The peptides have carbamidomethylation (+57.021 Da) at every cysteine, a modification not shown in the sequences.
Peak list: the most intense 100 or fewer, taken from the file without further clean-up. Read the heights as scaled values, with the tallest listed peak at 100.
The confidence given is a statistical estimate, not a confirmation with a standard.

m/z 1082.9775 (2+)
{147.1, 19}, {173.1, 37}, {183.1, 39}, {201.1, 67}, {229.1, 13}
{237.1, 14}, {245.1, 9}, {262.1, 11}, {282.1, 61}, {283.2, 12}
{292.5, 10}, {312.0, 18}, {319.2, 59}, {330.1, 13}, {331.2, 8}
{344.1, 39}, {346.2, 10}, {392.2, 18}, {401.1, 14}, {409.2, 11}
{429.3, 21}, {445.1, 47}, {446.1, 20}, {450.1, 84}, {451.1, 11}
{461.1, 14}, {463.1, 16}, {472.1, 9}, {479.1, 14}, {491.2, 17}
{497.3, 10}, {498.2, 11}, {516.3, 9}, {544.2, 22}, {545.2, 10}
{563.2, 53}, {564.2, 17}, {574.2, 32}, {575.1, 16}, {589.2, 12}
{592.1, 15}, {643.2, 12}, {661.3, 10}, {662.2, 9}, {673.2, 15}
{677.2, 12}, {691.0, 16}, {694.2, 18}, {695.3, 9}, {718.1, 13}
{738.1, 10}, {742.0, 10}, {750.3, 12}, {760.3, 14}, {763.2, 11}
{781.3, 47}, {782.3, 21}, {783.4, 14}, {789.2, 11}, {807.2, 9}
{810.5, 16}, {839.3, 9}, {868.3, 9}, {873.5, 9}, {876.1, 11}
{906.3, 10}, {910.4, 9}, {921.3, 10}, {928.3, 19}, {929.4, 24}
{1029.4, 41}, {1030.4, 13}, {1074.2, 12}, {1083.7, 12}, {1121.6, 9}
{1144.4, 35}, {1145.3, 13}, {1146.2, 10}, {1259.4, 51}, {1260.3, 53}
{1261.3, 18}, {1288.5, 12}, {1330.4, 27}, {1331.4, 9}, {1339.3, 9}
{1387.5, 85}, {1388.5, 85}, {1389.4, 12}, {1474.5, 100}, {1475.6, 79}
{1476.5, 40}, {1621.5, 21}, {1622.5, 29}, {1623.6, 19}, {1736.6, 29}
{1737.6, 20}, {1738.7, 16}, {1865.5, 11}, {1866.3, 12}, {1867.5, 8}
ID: VTVEDFSGADDTFSMLMGDK (prob. 0.98)
PTMs: none | Calculated monoisotopic mass: 2163.9340 Da | Bond coverage: 16 of 19 | Protein: DNA gyrase subunit B (gyrB, D6GSU7) | Residues: 599-618 | Neutral mass: 2163.940 Da
Fragment annotation:
147.1 y1
262.1 y2
319.2 y3
450.1 y4
563.2 y5
781.3 y7
928.3 y8
1029.4 y9
1144.4 y10
1259.4 y11
1330.4 y12
1387.5 y13
1474.5 y14
1736.6 y16
201.1 b2
544.2 b5
906.3 b9
245.1 y2-NH3
677.2 y6-NH3
910.4 y8-H2O
183.1 b2-H2O
282.1 b3-H2O
673.2 b6-H2O
760.3 b7-H2O
173.1 a2
401.1 a4
750.3 a7
807.2 a8
694.2 y6 or y13++
1074.2 parent-H2O++
451.1 y4 isotope
564.2 y5 isotope
782.3 y7 isotope
1030.4 y9 isotope
1145.3 y10 isotope
1331.4 y12 isotope
1388.5 y13 isotope
1475.6 y14 isotope
1737.6 y16 isotope

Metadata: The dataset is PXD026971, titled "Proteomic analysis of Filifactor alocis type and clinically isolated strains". Sample source (organism): Filifactor alocis. The sample: material: cells; medium: fastidious anaerobe agar; time: 3 days; extract: tryptic digest (PreOmics iST). Proteins were cut into peptides with trypsin. Spectra were recorded on Orbitrap Fusion using HCD fragmentation. Fragment masses are of low resolution, good to about 0.5 m/z.